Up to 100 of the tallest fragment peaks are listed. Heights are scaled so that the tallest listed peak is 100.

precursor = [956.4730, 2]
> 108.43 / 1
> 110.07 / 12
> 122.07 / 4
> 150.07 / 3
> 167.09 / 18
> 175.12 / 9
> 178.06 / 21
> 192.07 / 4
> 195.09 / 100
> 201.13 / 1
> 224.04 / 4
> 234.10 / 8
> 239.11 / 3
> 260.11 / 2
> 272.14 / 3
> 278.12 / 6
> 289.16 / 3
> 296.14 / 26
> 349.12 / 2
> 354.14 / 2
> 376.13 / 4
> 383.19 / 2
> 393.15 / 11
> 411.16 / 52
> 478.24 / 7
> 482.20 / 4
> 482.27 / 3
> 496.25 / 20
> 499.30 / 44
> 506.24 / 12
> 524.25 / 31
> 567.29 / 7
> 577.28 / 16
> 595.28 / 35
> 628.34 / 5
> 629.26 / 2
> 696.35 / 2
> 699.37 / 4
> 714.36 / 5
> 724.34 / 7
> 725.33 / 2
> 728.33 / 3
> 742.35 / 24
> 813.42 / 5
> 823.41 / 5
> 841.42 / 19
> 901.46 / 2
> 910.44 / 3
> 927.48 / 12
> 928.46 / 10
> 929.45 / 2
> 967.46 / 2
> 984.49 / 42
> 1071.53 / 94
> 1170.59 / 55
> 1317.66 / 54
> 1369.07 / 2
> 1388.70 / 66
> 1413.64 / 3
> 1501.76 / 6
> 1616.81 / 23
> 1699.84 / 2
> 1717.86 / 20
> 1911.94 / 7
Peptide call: GHTDIAFVSGPMAEPINR
ID confidence: secure
PTMs: none | Matched intensity: 91% | Cleavages seen: 14 of 17 | Species: Bacillus subtilis | Residues the ladder does not order: G1-H2, P11-M12, P15-I16
Explained peaks:
| m/z | ion |
|---|---|
| 110.07 | imm. H |
| 167.09 | a2+ |
| 175.12 | y1+ |
| 195.09 | b2+ |
| 239.11 | internal HT |
| 272.14 | y2-NH3+ |
| 278.12 | b3-H2O+ |
| 289.16 | y2+ |
| 296.14 | b3+ |
| 354.14 | internal HTD |
| 393.15 | b4-H2O+ |
| 411.16 | b4+ |
| 482.27 | y4-NH3+ |
| 496.25 | a5+ |
| 499.30 | y4+ |
| 506.24 | b5-H2O+ |
| 524.25 | b5+ |
| 567.29 | a6+ |
| 577.28 | b6-H2O+ |
| 595.28 | b6+ |
| 628.34 | y5+ |
| 699.37 | y6+ |
| 724.34 | b7-H2O+ |
| 742.35 | b7+ |
| 813.42 | a8+ |
| 823.41 | b8-H2O+ |
| 841.42 | b8+ |
| 910.44 | b9-H2O+ |
| 927.48 | y8+ |
| 928.46 | b9+ |
| 967.46 | b10-H2O+ |
| 984.49 | y9+ |
| 1071.53 | y10+ |
| 1170.59 | y11+ |
| 1317.66 | y12+ |
| 1388.70 | y13+ |
| 1413.64 | b14+ |
| 1616.81 | y15+ |
| 1699.84 | y16-H2O+ |
| 1717.86 | y16+ |
| 1911.94 | parent+ |

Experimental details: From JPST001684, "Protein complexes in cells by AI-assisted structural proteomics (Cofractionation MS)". The sample is from Bacillus subtilis subsp. subtilis str. 168. enzyme=trypsin. Acquired on Q Exactive.